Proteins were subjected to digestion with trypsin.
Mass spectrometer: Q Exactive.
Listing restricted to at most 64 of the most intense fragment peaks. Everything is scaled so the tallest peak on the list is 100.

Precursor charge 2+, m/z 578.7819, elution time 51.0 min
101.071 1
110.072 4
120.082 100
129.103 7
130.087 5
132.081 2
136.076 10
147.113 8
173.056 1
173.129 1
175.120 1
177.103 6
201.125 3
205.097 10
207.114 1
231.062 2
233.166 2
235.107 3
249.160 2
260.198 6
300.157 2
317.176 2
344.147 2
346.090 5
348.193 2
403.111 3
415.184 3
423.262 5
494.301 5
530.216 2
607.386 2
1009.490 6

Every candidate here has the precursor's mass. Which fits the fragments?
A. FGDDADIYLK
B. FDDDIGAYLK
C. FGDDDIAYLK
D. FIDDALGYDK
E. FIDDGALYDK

C - FGDDDIAYLK.

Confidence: almost certain, 99%
Matched peaks: 120.082 imm. F; 129.103 y1-H2O+; 130.087 y1-NH3+; 136.076 imm. Y; 147.113 y1+; 173.056 internal GD; 177.103 a2+; 205.097 b2+; 207.114 internal AY-CO; 231.062 internal DD; 235.107 internal AY; 260.198 y2+; 300.157 internal DIA; 344.147 internal DDI; 346.090 internal DDD; 348.193 internal IAY; 403.111 internal GDDD; 415.184 internal DDIA; 423.262 y3+; 494.301 y4+; 607.386 y5+; 1009.490 y9+